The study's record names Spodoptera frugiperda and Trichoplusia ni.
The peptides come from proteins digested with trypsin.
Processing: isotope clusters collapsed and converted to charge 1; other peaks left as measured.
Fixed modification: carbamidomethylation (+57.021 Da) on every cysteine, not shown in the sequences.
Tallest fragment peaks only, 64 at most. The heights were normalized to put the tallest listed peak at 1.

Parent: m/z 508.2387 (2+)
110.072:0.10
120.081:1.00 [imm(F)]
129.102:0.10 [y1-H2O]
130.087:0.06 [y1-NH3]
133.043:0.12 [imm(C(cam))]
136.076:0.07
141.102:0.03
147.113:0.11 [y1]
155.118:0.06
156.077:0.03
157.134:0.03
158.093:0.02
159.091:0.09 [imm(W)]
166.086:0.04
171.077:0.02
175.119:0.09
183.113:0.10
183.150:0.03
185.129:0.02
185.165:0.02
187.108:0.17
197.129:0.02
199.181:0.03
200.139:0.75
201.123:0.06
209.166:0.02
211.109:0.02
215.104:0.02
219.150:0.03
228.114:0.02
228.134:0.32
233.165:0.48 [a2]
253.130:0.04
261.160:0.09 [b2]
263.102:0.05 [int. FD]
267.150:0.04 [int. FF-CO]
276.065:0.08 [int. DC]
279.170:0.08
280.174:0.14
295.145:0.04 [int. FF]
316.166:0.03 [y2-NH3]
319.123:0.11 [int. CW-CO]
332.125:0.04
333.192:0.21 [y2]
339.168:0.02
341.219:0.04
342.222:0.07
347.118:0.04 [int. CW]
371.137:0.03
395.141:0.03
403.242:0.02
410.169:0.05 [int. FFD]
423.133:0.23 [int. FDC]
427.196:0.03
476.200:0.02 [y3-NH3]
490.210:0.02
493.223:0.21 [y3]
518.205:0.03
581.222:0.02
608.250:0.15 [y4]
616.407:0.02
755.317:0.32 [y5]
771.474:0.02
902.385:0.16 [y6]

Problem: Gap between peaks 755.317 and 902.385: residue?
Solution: A difference of 147.068 is observed; it matches phenylalanine (F), residue mass 147.068.

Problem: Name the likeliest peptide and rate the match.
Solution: IFFDCWK (almost certain, 99%)

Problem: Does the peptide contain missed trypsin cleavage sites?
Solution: Count: 0.

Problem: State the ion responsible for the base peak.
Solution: The signal at m/z 120.081 corresponds to imm(F), namely the immonium ion of phenylalanine.

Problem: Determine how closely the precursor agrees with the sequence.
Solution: m/z calculated: 508.2389. Resulting error: -0.5 ppm.